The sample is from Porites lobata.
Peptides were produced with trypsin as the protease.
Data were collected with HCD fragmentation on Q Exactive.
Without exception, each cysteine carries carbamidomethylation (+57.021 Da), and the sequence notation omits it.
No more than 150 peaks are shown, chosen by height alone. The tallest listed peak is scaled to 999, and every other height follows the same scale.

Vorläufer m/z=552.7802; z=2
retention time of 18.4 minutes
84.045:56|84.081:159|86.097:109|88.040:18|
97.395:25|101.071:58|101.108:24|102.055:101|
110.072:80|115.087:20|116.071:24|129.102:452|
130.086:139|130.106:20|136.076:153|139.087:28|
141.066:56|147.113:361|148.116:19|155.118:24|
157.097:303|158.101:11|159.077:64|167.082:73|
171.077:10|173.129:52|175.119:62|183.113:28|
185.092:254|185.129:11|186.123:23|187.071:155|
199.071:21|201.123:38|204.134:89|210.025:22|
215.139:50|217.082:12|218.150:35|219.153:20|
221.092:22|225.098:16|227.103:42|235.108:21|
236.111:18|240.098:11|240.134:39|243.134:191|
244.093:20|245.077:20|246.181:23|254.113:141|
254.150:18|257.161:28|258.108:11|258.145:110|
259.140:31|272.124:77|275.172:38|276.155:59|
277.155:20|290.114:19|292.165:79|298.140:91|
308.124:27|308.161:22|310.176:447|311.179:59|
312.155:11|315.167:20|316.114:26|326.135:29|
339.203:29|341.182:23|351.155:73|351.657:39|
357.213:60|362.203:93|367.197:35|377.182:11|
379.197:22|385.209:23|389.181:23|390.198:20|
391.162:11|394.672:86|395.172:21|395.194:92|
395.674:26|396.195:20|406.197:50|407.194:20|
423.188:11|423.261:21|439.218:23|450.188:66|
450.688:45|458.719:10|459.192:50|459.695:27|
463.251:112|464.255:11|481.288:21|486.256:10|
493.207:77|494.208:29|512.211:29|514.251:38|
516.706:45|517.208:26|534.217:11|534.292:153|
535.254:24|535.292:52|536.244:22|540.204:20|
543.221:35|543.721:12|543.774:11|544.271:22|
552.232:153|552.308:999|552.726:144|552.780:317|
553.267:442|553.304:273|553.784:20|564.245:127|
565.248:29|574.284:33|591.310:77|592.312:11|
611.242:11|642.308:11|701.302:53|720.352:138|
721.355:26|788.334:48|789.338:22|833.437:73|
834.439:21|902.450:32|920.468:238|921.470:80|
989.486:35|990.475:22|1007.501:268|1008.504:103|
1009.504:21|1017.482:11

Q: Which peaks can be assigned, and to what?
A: 147.113 [y1 +K], 275.172 [y2 +Q], 362.203 [y3 +S], 463.251 [y4 +T], 591.310 [y5 +Q], 720.352 [y6 +E], 833.437 [y7 +L], 920.468 [y8 +S], 1007.501 [y9 +S], 185.092 [b2 +PS], 272.124 [b3 +S], 385.209 [b4 +L], 514.251 [b5 +E], 642.308 [b6 +Q], 129.102 [y1-H2O], 130.086 [y1-NH3], 257.161 [y2-H2O], 258.145 [y2-NH3], 574.284 [y5-NH3], 902.450 [y8-H2O], 989.486 [y9-H2O], 990.475 [y9-NH3], 167.082 [b2-H2O], 254.113 [b3-H2O], 367.197 [b4-H2O], 157.097 [a2], 357.213 [a4], 486.256 [a5], 543.774 [prec-H2O^2], 544.271 [prec-NH3^2], 552.780 [prec^2], 84.045 [immonium E-H2O], 84.081 [immonium K-NH3], 86.097 [immonium L/I], 101.071 [immonium Q], 101.108 [immonium K], 102.055 [immonium E], 130.106 [y1-H2O 13C], 148.116 [y1 13C], 158.101 [a2 13C], 464.255 [y4 13C], 592.312 [y5 13C], 721.355 [y6 13C], 834.439 [y7 13C], 921.470 [y8 13C], 1008.504 [y9 13C], 1009.504 [y9 13C2]

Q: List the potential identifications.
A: {"PSSLEQTSQK": 0.99}

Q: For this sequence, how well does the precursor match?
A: The calculated m/z is 552.7802, so the error is 0.0 ppm.

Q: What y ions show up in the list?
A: y1, y2, y3, y4, y5, y6, y7, y8 and y9.